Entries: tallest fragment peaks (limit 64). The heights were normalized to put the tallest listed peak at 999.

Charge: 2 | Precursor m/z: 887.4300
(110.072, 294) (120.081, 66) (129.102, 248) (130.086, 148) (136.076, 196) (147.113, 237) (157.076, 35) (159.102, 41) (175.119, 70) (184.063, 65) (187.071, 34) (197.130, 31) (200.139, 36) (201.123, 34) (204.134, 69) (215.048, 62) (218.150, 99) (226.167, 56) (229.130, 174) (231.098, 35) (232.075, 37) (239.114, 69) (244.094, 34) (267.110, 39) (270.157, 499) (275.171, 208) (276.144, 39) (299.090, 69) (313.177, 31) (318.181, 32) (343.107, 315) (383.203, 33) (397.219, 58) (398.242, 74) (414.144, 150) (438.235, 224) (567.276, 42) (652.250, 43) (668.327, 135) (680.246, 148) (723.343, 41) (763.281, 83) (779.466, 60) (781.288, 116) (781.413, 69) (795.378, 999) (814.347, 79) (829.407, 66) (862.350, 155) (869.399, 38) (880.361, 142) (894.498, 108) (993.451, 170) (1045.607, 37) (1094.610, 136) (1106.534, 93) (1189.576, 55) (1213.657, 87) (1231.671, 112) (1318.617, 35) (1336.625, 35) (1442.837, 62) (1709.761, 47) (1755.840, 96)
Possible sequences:
1. C[+39.9949]AQAEHTVLITEYGAK	75%
Neutral mass: 1772.845 Da
Fragment ions: {"immonium H": 110.072, "y1-H2O": 129.102, "y1-NH3": 130.086, "immonium Y": 136.076, "y1": 147.113, "y2-H2O": 200.139, "y2-NH3": 201.123, "b2": 215.048, "y2": 218.150, "internal TE": 231.098, "internal HT": 239.114, "internal EH": 267.110, "y3": 275.171, "b3": 343.107, "b4": 414.144, "y4": 438.235, "y5": 567.276, "a6": 652.250, "y6": 668.327, "b6": 680.246, "b7-H2O": 763.281, "b7": 781.288, "y7": 781.413, "b8-H2O": 862.350, "b8": 880.361, "y8": 894.498, "b9": 993.451, "y10": 1094.610, "b10": 1106.534, "b11-H2O": 1189.576, "y11-H2O": 1213.657, "y11": 1231.671, "b12-H2O": 1318.617, "b12": 1336.625}

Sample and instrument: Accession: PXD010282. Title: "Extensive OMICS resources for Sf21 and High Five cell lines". Organisms in this study: Spodoptera frugiperda and Trichoplusia ni. Conditions of this sample: strain: Sf21; material: cells; extract: tryptic peptides, high pH reversed-phase prefractionated; method: MaxQuant Andromeda peak list, HCD FTMS. The digestion used trypsin. The software merged each recognised isotope cluster into one peak at charge 1.